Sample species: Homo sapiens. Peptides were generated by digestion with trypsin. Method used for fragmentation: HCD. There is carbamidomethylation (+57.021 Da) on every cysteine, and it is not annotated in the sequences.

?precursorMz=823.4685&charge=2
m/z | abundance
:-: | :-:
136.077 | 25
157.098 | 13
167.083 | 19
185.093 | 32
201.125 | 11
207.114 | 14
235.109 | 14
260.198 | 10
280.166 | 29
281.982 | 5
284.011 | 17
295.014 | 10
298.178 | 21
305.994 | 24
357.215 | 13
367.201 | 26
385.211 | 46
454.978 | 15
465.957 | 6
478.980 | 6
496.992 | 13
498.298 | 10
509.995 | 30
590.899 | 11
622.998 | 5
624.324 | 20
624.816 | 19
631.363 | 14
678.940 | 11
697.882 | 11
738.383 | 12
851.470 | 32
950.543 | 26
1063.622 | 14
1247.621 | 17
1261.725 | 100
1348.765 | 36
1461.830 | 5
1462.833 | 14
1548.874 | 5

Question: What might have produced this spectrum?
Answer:
1. PSLSPTLVLNNSYLK: 99%

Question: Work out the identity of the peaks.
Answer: 136.08 is Y immonium; 157.10 is a2; 167.08 is b2-H2O; 185.09 is b2; 201.13 is int. SL; 260.20 is y2; 280.17 is b3-H2O; 298.18 is b3; 357.22 is a4; 367.20 is b4-H2O; 385.21 is b4; 631.36 is y11++; 738.38 is y6; 851.47 is y7; 950.54 is y8; 1063.62 is y9; 1261.73 is y11; 1348.77 is y12; 1461.83 is y13; 1548.87 is y14

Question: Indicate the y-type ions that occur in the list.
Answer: y2, y6, y7, y8, y9, y11, y12, y13 and y14.

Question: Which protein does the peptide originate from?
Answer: T-complex protein 11-like protein 2 (TCP11L2, Q8N4U5), residues 293 to 307.

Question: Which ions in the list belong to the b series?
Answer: b2, b3 and b4.

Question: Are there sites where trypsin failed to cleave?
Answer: No site was missed.